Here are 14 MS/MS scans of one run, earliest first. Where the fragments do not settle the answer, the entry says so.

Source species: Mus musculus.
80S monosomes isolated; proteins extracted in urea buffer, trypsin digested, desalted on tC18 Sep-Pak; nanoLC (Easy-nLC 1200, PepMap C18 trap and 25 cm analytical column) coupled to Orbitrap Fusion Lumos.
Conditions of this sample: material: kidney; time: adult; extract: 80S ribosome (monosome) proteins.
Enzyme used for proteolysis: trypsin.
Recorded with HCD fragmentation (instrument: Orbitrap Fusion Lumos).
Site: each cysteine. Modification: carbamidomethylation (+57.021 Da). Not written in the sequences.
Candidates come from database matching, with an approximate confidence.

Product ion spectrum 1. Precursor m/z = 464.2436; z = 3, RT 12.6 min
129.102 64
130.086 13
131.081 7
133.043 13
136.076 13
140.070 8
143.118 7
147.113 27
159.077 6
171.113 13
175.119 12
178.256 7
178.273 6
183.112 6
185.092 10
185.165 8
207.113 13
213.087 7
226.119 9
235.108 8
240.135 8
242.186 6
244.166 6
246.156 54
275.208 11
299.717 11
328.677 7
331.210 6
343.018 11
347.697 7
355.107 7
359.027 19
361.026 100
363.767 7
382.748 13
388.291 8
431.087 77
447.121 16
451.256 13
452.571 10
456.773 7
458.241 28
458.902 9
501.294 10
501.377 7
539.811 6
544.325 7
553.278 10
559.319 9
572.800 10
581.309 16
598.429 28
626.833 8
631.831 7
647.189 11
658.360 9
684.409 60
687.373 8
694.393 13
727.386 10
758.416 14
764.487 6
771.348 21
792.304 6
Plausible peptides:
1. QTCCDKPLLKK - 99%
Molecular formula: C58H103N17O18S2; Protein: Albumin (Alb, P07724); Protein positions: 300-310; Peptide ends: one end was not made by the enzyme
Fragment annotation: 129.10 y1-H2O, 130.09 y1-NH3, 133.04 immonium C(cam), 147.11 y1, 213.09 b2-NH3, 275.21 y2, 299.72 y5 2+, 363.77 y6 2+, 388.29 y3, 458.24 p-H2O 3+, 501.29 y8 2+, 501.38 y4, 572.80 y9-NH3 2+, 581.31 y9 2+, 598.43 y5, 631.83 y10 2+, 647.19 b5-H2O

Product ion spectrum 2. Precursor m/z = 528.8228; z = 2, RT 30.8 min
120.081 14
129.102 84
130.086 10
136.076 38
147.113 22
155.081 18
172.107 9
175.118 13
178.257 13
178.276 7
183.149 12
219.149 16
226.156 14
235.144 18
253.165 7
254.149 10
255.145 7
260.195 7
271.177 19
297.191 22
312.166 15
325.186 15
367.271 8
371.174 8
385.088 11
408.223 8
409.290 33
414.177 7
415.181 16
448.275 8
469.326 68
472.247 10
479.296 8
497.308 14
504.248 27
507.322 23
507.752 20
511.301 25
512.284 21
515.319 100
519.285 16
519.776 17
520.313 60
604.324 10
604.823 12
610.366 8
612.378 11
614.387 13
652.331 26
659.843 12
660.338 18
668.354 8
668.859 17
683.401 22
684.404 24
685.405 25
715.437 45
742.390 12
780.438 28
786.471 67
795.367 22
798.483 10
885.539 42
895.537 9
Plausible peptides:
1. [Carbamyl]-KVATVPGTLK - 80%
2. K[Carbamyl]VATVPGTLK - 10%
Same sequence; the site is what is uncertain.
Protein: Large ribosomal subunit protein uL30 (Rpl7, P14148); Protein positions: 10-19
Fragment annotation (first sequence): 129.10 y1-H2O, 130.09 y1-NH3, 147.11 y1, 172.11 b1, 253.17 b2-H2O, 254.15 b2-NH3, 260.20 y2, 271.18 b2, 325.19 b3-NH3, 497.31 y5-H2O, 515.32 y5, 520.31 p-NH3 2+, 614.39 y6, 715.44 y7, 786.47 y8, 885.54 y9

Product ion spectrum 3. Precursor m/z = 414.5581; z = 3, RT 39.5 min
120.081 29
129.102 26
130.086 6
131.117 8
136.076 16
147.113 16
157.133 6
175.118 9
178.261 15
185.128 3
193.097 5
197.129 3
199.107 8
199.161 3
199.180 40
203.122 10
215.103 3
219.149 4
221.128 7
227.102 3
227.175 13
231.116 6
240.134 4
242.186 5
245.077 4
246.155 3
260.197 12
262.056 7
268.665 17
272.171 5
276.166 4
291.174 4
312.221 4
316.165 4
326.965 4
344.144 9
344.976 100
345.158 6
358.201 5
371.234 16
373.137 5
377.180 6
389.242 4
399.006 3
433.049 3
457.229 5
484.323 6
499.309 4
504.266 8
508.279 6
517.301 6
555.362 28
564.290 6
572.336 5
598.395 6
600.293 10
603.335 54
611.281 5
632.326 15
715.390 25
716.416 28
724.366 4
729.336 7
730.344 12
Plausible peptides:
1. IKGYFDEQLK picked at isotope +1 - 90%
Molecular formula: C58H89N13O17; Protein: Large ribosomal subunit protein mL49 (Mrpl49, Q9CQ40); Protein positions: 149-158
Fragment annotation: 120.08 immonium F, 129.10 y1-H2O, 130.09 y1-NH3, 136.08 immonium Y, 147.11 y1, 242.19 b2, 260.20 y2, 517.30 y4, 564.29 y9 2+, 632.33 y5, 724.37 b6

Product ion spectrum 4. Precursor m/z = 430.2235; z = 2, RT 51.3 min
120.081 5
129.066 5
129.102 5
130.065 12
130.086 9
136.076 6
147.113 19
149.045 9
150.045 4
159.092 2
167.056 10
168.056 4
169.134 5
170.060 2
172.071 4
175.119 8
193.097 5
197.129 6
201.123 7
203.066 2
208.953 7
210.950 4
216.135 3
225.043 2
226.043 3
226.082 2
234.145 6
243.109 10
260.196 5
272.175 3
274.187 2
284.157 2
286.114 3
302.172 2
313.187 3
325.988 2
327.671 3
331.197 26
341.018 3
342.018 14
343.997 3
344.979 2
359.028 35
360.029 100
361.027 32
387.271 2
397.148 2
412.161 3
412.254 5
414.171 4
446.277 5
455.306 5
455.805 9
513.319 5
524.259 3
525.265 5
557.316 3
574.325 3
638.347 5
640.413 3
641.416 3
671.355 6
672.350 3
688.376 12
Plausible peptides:
1. [Carbamyl]-GANQWIK - 85%
Molecular formula: C38H58N12O11; Protein: Pyruvate dehydrogenase E1 component subunit alpha, somatic form, mitochondrial (Pdha1, P35486); Protein positions: 379-385
Fragment annotation: 129.10 y1-H2O, 130.09 y1-NH3, 147.11 y1, 159.09 immonium W, 172.07 b2, 260.20 y2, 286.11 b3, 397.15 b4-NH3, 414.17 b4, 446.28 y3, 574.33 y4, 671.36 y5-NH3, 688.38 y5

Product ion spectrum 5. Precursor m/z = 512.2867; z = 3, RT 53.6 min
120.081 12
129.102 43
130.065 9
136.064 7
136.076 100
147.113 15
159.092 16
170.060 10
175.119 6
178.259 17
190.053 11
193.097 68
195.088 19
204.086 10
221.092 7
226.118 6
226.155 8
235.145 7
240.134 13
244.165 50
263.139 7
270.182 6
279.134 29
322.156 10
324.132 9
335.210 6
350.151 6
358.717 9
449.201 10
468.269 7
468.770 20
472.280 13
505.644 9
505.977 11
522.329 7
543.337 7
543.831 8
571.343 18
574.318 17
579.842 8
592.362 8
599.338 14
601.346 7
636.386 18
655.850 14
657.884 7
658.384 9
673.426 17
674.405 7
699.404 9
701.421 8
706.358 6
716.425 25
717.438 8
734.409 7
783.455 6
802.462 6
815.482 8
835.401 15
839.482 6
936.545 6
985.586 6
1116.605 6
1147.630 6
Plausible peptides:
1. GYLDKLEPSK[Carbamyl]ITK - 30%
2. GYLDK[Carbamyl]LEPSKITK - 10%
Same sequence; the site is what is uncertain.
Fragment annotation (first sequence): 129.10 y1-H2O, 136.08 immonium Y, 147.11 y1, 193.10 a2, 221.09 b2, 358.72 y6 2+, 449.20 b4, 543.83 y9 2+, 601.35 y10 2+, 657.88 y11 2+, 658.38 y11 2+ isotope, 699.40 y6-NH3, 716.43 y6

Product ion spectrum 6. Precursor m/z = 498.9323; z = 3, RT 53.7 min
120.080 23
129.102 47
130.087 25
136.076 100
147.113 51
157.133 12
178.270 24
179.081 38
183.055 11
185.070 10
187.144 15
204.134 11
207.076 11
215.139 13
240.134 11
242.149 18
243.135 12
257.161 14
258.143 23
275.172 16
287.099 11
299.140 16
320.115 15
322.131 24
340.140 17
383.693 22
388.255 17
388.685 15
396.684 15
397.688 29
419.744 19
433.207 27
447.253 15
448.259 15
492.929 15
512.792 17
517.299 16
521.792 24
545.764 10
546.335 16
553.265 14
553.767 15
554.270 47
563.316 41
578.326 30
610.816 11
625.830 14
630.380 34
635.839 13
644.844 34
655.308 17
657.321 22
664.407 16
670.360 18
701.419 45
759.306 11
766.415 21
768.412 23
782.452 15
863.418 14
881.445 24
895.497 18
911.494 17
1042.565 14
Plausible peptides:
1. HW[Oxidation]LFGHALEIQK - 70%
Fragment annotation: 120.08 immonium F, 129.10 y1-H2O, 130.09 y1-NH3, 147.11 y1, 215.14 int(LE-CO), 242.15 int(IQ), 243.14 int(LE), 257.16 y2-H2O, 258.14 y2-NH3, 275.17 y2, 322.13 b2-H2O, 340.14 b2, 388.26 y3, 388.69 b6-H2O 2+, 397.69 b6 2+, 419.74 y7 2+, 433.21 b7 2+, 448.26 y8 2+, 492.93 p-H2O 3+, 512.79 y9-H2O 2+, 517.30 y4, 521.79 y9 2+, 554.27 b9 2+, 578.33 y10 2+, 610.82 b10 2+, 630.38 y5, 657.32 b5, 670.36 y11-H2O 2+, 701.42 y6, 895.50 y8, 1042.57 y9

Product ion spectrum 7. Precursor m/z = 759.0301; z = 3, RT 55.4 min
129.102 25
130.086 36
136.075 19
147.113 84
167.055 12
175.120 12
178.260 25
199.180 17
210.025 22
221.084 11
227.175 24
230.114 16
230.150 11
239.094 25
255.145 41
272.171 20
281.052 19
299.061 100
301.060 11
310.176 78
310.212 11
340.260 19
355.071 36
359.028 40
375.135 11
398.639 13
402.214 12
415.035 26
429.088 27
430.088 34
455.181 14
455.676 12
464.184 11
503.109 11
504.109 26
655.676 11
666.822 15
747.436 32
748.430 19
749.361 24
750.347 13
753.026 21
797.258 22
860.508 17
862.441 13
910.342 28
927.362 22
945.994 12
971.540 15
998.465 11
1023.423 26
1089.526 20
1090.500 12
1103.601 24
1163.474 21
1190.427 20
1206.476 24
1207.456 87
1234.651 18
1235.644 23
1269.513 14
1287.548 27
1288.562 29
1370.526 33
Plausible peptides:
1. QSDCHGEIIMDQLEETKLK picked at isotope +1 - 90%
Molecular formula: C94H156N26O35S2; Protein: CD59A glycoprotein (Cd59a, O55186); Protein positions: 66-84
Fragment annotation: 129.10 y1-H2O, 130.09 y1-NH3, 147.11 y1, 375.14 int(MDQ), 398.64 b7-H2O 2+, 455.18 b8-H2O 2+, 455.68 b8-NH3 2+, 464.18 b8 2+, 747.44 y6, 753.03 p-NH3 3+, 797.26 b7-NH3, 860.51 y7, 910.34 b8-NH3, 927.36 b8, 971.54 y8-NH3, 1023.42 b9-NH3, 1103.60 y9, 1234.65 y10, 1235.64 y10 isotope, 1269.51 b11-NH3

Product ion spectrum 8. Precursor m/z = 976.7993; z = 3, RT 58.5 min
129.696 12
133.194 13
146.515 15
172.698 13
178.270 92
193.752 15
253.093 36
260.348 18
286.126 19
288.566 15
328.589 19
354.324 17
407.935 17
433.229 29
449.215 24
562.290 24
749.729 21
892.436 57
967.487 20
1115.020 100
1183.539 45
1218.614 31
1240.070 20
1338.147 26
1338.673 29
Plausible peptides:
1. DHPVIHPNYLSTETDVEDFRQCVR picked at isotope +1 - 90%
Molecular formula: C126H191N37O42S; Protein: Choline dehydrogenase, mitochondrial (Chdh, Q8BJ64); Protein positions: 446-469
Fragment annotation: 253.09 b2, 433.23 y6 2+, 449.22 b4, 562.29 b5, 892.44 b8-H2O, 1115.02 y18 2+, 1183.54 b20 2+, 1240.07 y20 2+, 1338.15 y22 2+

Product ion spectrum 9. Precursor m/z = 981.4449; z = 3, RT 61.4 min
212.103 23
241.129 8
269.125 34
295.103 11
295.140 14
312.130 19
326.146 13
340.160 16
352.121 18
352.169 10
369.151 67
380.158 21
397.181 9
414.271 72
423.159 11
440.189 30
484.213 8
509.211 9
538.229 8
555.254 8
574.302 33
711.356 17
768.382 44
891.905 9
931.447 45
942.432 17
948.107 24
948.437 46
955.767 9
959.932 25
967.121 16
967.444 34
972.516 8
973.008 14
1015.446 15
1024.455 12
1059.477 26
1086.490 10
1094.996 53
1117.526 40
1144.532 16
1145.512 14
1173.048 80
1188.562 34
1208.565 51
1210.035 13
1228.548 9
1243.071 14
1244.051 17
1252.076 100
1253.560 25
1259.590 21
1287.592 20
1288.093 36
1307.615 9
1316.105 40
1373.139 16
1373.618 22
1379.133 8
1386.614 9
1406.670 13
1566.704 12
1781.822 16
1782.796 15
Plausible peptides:
1. [Carbamyl]-GPNGASAGVAAQHSQCFAAWYGHCPGLK - 80%
Fragment annotation: 212.10 int(PN), 269.13 int(PNG), 295.10 b3-NH3, 312.13 b3, 340.16 int(PNGA), 352.12 b4-NH3, 369.15 b4, 414.27 y4, 423.16 b5-NH3, 440.19 b5, 509.21 b6-H2O, 574.30 y5, 711.36 y6, 768.38 y7, 931.45 y8, 948.11 y27 3+, 948.44 y27 3+ isotope, 959.93 y16 2+, 1015.45 y17-NH3 2+, 1059.48 y18 2+, 1086.49 y19-NH3 2+, 1095.00 y19 2+, 1117.53 y9, 1144.53 y20 2+, 1173.05 y21 2+, 1188.56 y10, 1208.57 y22 2+, 1243.07 y23-H2O 2+, 1252.08 y23 2+, 1259.59 y11, 1287.59 y24 2+, 1288.09 y24 2+ isotope, 1316.11 y25 2+, 1373.14 y26 2+, 1406.67 y12, 1566.70 y13

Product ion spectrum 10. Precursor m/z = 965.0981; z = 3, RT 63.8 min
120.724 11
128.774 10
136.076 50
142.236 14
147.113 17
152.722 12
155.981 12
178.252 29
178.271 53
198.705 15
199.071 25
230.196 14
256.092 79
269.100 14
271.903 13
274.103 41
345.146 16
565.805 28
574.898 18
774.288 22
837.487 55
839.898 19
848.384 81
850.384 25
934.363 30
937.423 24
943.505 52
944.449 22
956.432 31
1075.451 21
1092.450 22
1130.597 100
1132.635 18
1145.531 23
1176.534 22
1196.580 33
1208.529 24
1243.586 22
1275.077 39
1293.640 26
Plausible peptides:
1. DTGAPTYM[Oxidation]YEYQYYPSFSSPQRPK picked at isotope +1 - 50%
2. DTGAPTYM[Oxidation]YEYQ[Deamidated]YYPSFSSPQRPK - 10%
A deamidated peptide is hard to tell from a heavier isotope of the unmodified one.
Fragment annotation (first sequence): 136.08 immonium Y, 147.11 y1, 199.07 b2-H2O, 256.09 b3-H2O, 274.10 b3, 345.15 b4, 565.81 y10 2+, 1130.60 y10, 1293.64 y11

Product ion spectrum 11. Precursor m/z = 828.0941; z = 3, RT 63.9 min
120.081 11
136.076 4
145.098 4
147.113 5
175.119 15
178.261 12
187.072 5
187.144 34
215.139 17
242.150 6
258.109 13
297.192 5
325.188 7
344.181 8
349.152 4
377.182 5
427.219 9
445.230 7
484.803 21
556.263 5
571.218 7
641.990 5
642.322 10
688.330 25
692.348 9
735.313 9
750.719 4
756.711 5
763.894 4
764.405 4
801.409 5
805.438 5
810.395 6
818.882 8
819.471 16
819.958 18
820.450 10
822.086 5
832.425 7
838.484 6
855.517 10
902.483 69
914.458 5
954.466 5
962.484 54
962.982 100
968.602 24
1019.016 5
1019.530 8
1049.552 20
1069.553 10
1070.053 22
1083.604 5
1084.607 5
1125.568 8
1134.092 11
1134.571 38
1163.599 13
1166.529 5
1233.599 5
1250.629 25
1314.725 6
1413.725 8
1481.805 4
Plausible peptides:
1. TLETLPYHYQLMPEYASLRR picked at isotope +1 - 90%
Molecular formula: C113H173N29O32S; Protein: Plasmalemma vesicle-associated protein (Plvap, Q91VC4); Protein positions: 248-267
Fragment annotation: 136.08 immonium Y, 175.12 y1, 187.14 a2, 215.14 b2, 344.18 b3, 427.22 b4-H2O, 445.23 b4, 763.89 y12 2+, 822.09 p-NH3 3+, 832.43 y13 2+, 962.48 y15 2+, 962.98 y15 2+ isotope, 1019.02 y16 2+, 1069.55 y17 2+, 1070.05 y17 2+ isotope, 1125.57 y18-NH3 2+

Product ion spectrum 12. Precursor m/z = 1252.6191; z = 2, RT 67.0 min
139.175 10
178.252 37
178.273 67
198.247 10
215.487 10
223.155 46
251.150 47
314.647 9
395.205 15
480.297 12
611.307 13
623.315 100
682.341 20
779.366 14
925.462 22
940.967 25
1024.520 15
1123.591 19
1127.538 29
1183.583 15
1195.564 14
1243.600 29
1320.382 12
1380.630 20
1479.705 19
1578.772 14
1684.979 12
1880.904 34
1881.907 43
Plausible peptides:
1. HIGSIDPTCNVADVVKDAYETAK picked at isotope +1 - 90%
Molecular formula: C107H171N29O38S; Protein: [Pyruvate dehydrogenase (acetyl-transferring)] kinase isozyme 3, mitochondrial (Pdk3, Q922H2); Protein positions: 183-205
Fragment annotation: 223.16 a2, 251.15 b2, 395.21 b4, 611.31 y5, 623.32 b6, 682.34 y6, 779.37 y7-H2O, 925.46 y8, 940.97 y17 2+, 1024.52 y9, 1123.59 y10, 1183.58 y22 2+, 1243.60 p-NH3 2+, 1380.63 b13, 1479.71 b14, 1578.77 b15, 1880.90 y17, 1881.91 y17 isotope

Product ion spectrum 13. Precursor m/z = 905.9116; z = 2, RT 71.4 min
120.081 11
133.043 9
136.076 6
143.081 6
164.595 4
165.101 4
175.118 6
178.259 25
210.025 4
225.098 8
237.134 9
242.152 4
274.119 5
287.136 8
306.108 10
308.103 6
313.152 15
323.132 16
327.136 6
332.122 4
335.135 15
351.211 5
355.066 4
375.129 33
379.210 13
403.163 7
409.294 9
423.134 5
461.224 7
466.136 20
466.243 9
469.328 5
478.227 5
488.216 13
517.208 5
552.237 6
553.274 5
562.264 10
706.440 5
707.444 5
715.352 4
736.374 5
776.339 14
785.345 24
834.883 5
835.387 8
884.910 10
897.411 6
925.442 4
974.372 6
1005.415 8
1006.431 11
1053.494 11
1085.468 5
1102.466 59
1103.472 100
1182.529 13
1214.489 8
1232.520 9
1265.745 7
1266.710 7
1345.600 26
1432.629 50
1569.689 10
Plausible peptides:
1. [Carbamyl]-VVHSYEELEENYTR - 85%
Molecular formula: C78H115N21O29
Fragment annotation: 136.08 immonium Y, 143.08 b1, 175.12 y1, 242.15 b2, 351.21 a3, 379.21 b3, 466.24 b4, 517.21 int(HSYE), 553.27 y4, 776.34 y12-H2O 2+, 785.35 y12 2+, 834.88 y13 2+, 835.39 y13 2+ isotope, 897.41 p-NH3 2+, 1053.49 y8, 1182.53 y9, 1345.60 y10, 1432.63 y11, 1569.69 y12

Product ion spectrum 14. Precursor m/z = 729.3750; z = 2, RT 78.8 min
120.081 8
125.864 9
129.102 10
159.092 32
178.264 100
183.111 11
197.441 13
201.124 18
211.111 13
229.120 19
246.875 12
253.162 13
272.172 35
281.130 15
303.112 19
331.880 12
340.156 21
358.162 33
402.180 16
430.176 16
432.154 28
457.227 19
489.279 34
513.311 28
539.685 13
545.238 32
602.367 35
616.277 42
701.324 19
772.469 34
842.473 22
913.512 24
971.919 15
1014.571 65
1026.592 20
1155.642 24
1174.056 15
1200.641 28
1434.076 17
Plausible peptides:
1. [Carbamyl]-MQELALSEGALPR - 90%
Molecular formula: C61H104N18O21S; Protein: DnaJ heat shock protein family (Hsp40) member C13 (Dnajc13, D4AFX7); Protein positions: 600-612
Fragment annotation: 272.17 y2, 303.11 b2, 432.15 b3, 513.31 y5, 545.24 b4, 616.28 b5, 842.47 y8, 913.51 y9, 1026.59 y10, 1155.64 y11